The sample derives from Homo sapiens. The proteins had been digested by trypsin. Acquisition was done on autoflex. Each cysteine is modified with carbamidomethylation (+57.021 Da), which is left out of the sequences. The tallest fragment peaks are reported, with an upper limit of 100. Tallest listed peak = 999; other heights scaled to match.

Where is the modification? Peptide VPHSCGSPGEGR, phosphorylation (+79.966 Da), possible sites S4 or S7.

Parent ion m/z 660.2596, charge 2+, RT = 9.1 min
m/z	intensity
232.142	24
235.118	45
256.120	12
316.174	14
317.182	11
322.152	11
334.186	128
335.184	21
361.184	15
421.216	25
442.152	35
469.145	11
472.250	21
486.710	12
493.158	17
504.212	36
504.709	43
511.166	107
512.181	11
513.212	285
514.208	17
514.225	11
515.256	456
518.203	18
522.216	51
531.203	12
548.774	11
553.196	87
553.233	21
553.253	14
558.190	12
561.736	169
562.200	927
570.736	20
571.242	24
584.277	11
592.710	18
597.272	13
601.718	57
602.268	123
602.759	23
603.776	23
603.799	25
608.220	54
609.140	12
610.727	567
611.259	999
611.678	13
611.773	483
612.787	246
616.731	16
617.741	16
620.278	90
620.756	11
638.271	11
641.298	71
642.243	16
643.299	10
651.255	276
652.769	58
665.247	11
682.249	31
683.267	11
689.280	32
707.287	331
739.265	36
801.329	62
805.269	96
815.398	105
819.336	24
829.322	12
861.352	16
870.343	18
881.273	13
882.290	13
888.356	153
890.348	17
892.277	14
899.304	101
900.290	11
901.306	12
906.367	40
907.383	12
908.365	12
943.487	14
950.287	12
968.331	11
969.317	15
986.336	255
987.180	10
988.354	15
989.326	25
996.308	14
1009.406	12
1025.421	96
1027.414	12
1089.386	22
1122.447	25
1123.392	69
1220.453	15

The modification resides on S7; written in full, VPHSCGS(ph)PGEGR. When tested against y6 at 682.249, y7 at 739.265 and y8 at 899.304, the placement at S7 holds and the placement at S4 does not.

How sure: firm
Interpreted peaks: 562.200: y10(2+); 610.727: y11(2+); 515.256: y5; 707.287: b7-H3PO4; 513.212: y10-H3PO4(2+); 651.255: prec-H2O(2+); 986.336: y9; 561.736: y11-H3PO4(2+); 888.356: y9-H3PO4; 334.186: b3; 899.304: y8; 1025.421: y10-H3PO4; 805.269: b7; 553.196: y10-H2O(2+); 641.298: y7-H3PO4; 1123.392: y10; 801.329: y8-H3PO4; 601.718: y11-H2O(2+); 235.118: internal-PH; 739.265: y7; 442.152: internal-HSCG; 682.249: y6; 421.216: b4; 232.142: y2; 861.352: b9-H3PO4; 1220.453: y11; 361.184: y3; 969.317: y9-NH3; 316.174: b3-H2O; 882.290: y8-NH3; 638.271: b6; 968.331: y9-H2O; 584.277: y6-H3PO4; 322.152: internal-PHS